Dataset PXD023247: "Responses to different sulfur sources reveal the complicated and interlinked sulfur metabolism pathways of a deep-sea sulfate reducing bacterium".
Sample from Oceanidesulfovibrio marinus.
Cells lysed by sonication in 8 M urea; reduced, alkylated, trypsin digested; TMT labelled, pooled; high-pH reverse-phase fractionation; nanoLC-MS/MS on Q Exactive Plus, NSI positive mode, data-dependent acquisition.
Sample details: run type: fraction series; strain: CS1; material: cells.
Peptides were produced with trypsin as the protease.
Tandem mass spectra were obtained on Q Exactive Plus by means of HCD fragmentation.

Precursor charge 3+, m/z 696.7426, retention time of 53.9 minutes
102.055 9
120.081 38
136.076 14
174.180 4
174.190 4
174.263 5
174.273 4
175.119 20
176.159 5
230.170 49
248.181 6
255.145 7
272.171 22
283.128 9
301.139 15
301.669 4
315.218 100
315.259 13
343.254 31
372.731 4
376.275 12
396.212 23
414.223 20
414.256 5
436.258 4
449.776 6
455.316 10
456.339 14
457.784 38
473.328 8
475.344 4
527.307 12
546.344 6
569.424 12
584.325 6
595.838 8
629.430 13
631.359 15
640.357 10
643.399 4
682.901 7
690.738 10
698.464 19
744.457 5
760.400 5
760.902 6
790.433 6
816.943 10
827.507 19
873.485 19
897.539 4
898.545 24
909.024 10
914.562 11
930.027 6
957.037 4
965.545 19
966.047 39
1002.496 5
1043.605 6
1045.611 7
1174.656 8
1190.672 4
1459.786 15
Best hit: [TMT6plex]-ILLEEAFEGLDK[TMT6plex]PR
Confidence in the match: 99%
Calculated monoisotopic mass: 2087.2032 Da
Intensity explained: 69%
Organism: Oceanidesulfovibrio marinus
Observed mass: 2087.206 Da
Peak labels: 315.218 y3++; 230.170 cleaved tag; 120.081 F immonium; 457.784 y6++; 343.254 b1; 898.545 b6; 272.171 y2; 175.119 y1; 873.485 y13++; 698.464 b4; 827.507 b5; 1459.786 b11; 631.359 y9++; 456.339 b2; 629.430 y3; 315.259 a1; 569.424 b3; 914.562 y6; 816.943 y12++; 455.316 internal K[TMT6plex]P; 909.024 b12++; 690.738 precursor-H2O+++; 102.055 E immonium; 1174.656 b8; 595.838 y8++; 255.145 y2-NH3; 1045.611 b7; 1043.605 y7; 760.902 y11++ 13C; 744.457 y4; 760.400 y11++; 897.539 y6-NH3; 643.399 internal GLDK[TMT6plex]; 1190.672 y8; 372.731 y4++